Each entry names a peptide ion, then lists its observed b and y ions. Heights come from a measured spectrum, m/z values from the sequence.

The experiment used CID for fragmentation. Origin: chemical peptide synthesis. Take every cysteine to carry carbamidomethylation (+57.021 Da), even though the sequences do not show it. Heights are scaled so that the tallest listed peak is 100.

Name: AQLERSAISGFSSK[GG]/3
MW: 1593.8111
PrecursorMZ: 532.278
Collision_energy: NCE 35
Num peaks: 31
200.103 16 b2
261.156 17 y1
291.648 2 y4++
313.187 6 b3
343.185 3 b6++
348.188 18 y2
363.674 18 y6++
378.704 28 b7++
420.217 19 y7++
435.220 83 y3
442.230 2 b4
455.735 3 y8++
478.762 40 b9++
499.251 3 y9++
507.272 16 b10++
577.302 3 y10++
580.807 16 b11++
582.288 19 y4
598.331 3 b5
624.323 20 b12++
639.310 38 y5
641.823 30 y11++
667.839 17 b13++
685.363 3 b6
698.365 100 y12++
726.342 69 y6
756.400 27 b7
839.426 19 y7
869.484 13 b8
956.516 2 b9
1013.537 2 b10

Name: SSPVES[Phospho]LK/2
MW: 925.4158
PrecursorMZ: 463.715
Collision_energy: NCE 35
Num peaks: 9
147.113 3 y1
175.071 7 b2
328.157 7 y5++
376.683 100 y6++
427.195 2 y3
500.235 1 b5
556.238 1 y4
655.306 1 y5
752.359 25 y6

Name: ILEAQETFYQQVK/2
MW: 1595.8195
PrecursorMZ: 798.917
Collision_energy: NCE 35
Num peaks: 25
227.175 3 b2
246.181 4 y2
356.218 21 b3
374.240 19 y3
427.255 14 b4
502.298 37 y4
555.314 22 b5
585.793 4 y9++
621.312 4 y10++
665.362 85 y5
684.356 34 b6
685.833 24 y11++
742.375 9 y12++
785.404 21 b7
812.430 61 y6
913.478 100 y7
932.472 34 b8
1042.520 99 y8
1095.536 31 b9
1170.579 57 y9
1223.594 28 b10
1241.616 53 y10
1351.653 17 b11
1370.659 35 y11
1450.721 45 b12

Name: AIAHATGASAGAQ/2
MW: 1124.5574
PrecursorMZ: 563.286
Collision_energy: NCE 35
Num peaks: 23
218.114 7 y2
275.135 13 y3
346.172 14 y4
347.188 2 b8++
393.224 2 b4
426.222 2 b10++
433.204 37 y5
454.733 16 b11++
464.262 4 b5
471.225 5 y11++
490.251 37 b12++
504.241 6 y6
527.767 1 y12++
622.331 4 b7
662.310 3 y8
693.368 49 b8
733.348 2 y9
780.400 25 b9
851.437 29 b10
870.406 2 y10
908.458 19 b11
941.444 5 y11
979.496 100 b12

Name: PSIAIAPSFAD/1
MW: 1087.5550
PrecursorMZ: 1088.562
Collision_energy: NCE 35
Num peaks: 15
352.150 2 y3
369.213 7 b4
439.182 2 y4
482.297 9 b5
536.235 100 y5
553.334 48 b6
607.272 76 y6
650.387 5 b7
720.356 12 y7
737.419 8 b8
791.393 7 y8
884.488 38 b9
904.477 5 y9
955.525 60 b10
991.509 1 y10

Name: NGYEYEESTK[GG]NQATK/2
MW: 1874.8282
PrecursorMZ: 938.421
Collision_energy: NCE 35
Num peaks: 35
319.198 11 y3
335.135 25 b3
447.256 21 y4
452.746 6 y7++
464.178 15 b4
496.262 3 y8++
560.783 2 y9++
561.299 54 y5
625.305 5 y10++
627.241 8 b5
658.276 4 b10++
706.836 13 y11++
715.297 3 b11++
756.284 15 b6
771.358 26 y12++
779.326 8 b12++
803.437 52 y6
814.845 5 b13++
852.889 22 y13++
865.369 7 b14++
881.400 86 y14++
885.326 23 b7
904.485 50 y7
972.358 6 b8
991.517 100 y8
1073.406 6 b9
1120.559 89 y9
1249.602 67 y10
1315.544 25 b10
1412.665 64 y11
1429.587 6 b11
1541.708 32 y12
1557.645 14 b12
1628.682 14 b13
1729.730 7 b14

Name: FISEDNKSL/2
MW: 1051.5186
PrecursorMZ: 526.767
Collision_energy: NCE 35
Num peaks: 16
219.134 4 y2
261.160 24 b2
347.229 1 y3
348.192 4 b3
396.690 2 y7++
453.232 1 y8++
461.272 9 y4
477.234 2 b4
576.299 6 y5
592.261 3 b5
705.341 6 y6
706.304 3 b6
792.373 100 y7
834.399 6 b7
905.457 2 y8
921.431 8 b8

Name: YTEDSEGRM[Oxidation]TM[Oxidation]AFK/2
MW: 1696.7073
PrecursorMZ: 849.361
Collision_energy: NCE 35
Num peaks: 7
509.188 33 b4
595.271 100 y10++
652.784 67 y11++
702.774 67 b12++
717.305 67 y12++
760.337 33 y6
776.308 33 b13++

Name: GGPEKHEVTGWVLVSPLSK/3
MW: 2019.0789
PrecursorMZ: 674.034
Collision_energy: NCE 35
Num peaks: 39
234.145 2 y2
341.146 2 b4
347.229 1 y3
368.175 2 b7++
417.709 4 b8++
444.282 32 y4
468.233 14 b9++
469.241 2 b5
496.743 14 b10++
514.811 2 y9++
531.314 41 y5
543.321 2 y10++
589.783 58 b11++
593.845 2 y11++
606.299 5 b6
630.382 76 y6
639.317 87 b12++
643.379 4 y12++
695.859 45 b13++
707.901 2 y13++
735.342 3 b7
743.466 100 y7
745.394 76 b14++
776.430 3 y14++
788.910 61 b15++
834.410 10 b8
837.436 2 b16++
840.478 9 y15++
842.535 42 y8
893.978 5 b17++
904.999 39 y16++
935.458 5 b9
937.494 11 b18++
992.480 5 b10
1028.614 6 y9
1085.635 8 y10
1178.559 4 b11
1186.683 5 y11
1277.627 1 b12

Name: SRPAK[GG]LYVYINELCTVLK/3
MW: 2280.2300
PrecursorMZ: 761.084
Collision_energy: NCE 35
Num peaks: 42
230.660 2 y4++
244.140 6 b2
260.197 7 y2
341.193 3 b3
359.265 8 y3
367.217 1 y6++
384.230 1 b6++
412.230 3 b4
460.313 12 y4
465.761 9 b7++
488.760 2 y8++
515.296 35 b8++
545.302 8 y9++
596.827 50 b9++
620.344 41 y5
626.834 18 y10++
653.369 100 b10++
654.368 13 b5
676.368 17 y11++
710.391 25 b11++
733.428 54 y6
767.452 11 b6
774.912 9 b12++
814.442 8 y13++
831.454 46 b13++
862.470 31 y7
911.469 11 b14++
930.516 15 b7
935.511 3 y14++
971.029 8 y15++
976.513 76 y8
1011.527 52 b16++
1019.556 31 y16++
1029.584 12 b8
1068.070 21 b17++
1089.597 29 y9
1097.606 6 y17++
1192.647 8 b9
1252.661 24 y10
1305.731 4 b10
1351.729 5 y11
1514.792 1 y12

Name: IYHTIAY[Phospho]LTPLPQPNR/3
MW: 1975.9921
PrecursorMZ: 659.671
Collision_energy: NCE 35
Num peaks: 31
306.167 31 y5++
386.215 17 y3
411.235 62 y7++
414.214 2 b3
461.759 8 y8++
471.710 2 b7++
514.273 7 y4
515.261 1 b4
518.301 2 y9++
528.252 18 b8++
578.776 100 b9++
611.326 75 y5
627.302 13 b10++
628.345 4 b5
639.816 1 y10++
675.334 12 y11++
683.844 23 b11++
699.382 1 b6
724.410 4 y6
732.370 1 b12++
782.400 1 y13++
796.400 12 b13++
821.463 77 y7
850.930 2 y14++
901.948 2 b15++
922.510 3 y8
942.412 5 b7
1055.496 8 b8
1156.544 28 b9
1349.661 1 y11
1366.681 8 b11

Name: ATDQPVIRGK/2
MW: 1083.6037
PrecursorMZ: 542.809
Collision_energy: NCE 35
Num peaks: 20
173.092 5 b2
204.134 2 y2
288.119 4 b3
335.224 3 y6++
360.235 14 y3
399.253 18 y7++
416.178 9 b4
456.767 15 y8++
469.756 1 b9++
473.319 8 y4
507.291 10 y9++
513.230 2 b5
572.388 6 y5
612.299 2 b6
669.441 100 y6
725.383 3 b7
797.499 8 y7
881.484 4 b8
912.526 7 y8
938.505 4 b9

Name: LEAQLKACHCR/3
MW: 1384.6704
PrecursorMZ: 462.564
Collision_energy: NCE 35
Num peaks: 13
243.134 20 b2
314.171 2 b3
335.150 1 y2
352.142 2 y5++
416.189 4 y6++
442.230 2 b4
472.209 8 y3
536.761 9 y8++
555.314 2 b5
572.279 100 y9++
632.239 1 y4
636.800 35 y10++
703.276 2 y5

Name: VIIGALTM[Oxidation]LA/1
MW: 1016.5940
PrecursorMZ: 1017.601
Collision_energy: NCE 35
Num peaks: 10
451.222 2 y4
454.302 3 b5
564.306 4 y5
567.386 7 b6
635.343 2 y6
668.434 7 b7
692.365 9 y7
805.449 19 y8
815.470 45 b8
928.554 100 b9